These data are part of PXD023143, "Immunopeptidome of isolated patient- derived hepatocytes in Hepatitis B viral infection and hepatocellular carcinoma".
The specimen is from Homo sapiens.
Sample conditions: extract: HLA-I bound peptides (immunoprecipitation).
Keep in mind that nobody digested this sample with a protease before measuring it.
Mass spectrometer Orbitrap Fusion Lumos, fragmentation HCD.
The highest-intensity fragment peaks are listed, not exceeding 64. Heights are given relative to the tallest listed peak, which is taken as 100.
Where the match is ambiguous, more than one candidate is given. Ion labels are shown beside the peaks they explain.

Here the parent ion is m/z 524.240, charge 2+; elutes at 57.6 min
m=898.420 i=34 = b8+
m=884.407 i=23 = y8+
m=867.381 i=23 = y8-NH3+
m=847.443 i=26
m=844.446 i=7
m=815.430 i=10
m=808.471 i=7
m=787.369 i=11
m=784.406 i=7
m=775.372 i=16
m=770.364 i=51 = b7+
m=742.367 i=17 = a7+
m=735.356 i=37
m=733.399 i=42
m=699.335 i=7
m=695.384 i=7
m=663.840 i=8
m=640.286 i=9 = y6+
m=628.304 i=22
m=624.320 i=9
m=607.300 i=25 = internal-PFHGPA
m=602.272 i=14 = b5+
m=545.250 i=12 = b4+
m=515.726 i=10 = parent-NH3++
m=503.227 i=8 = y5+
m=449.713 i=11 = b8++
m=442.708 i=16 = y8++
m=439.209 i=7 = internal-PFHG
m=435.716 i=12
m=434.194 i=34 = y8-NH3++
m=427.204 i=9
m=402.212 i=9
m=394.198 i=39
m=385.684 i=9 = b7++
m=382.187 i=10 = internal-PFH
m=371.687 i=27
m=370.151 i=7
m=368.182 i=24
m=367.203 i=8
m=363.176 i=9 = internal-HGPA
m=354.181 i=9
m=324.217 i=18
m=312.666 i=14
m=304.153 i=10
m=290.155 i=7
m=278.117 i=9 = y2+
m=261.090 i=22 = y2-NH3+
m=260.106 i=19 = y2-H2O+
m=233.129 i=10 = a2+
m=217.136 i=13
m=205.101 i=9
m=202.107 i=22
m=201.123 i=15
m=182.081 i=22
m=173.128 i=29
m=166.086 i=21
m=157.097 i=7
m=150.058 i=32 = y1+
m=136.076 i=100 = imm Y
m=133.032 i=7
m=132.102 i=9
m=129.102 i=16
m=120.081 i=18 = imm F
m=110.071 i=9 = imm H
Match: YPFHGPAQM (prob. 0.99)
PTMs: none
Formula: C49H66N12O12S
Matched intensity: 48%
Bond coverage: 6 of 8
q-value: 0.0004
Protein match: Corticotropin-releasing factor-binding protein (CRHBP, P24387)
Residues: 265-273
Protein's organism: Homo sapiens
Precursor neutral mass: 1046.465 Da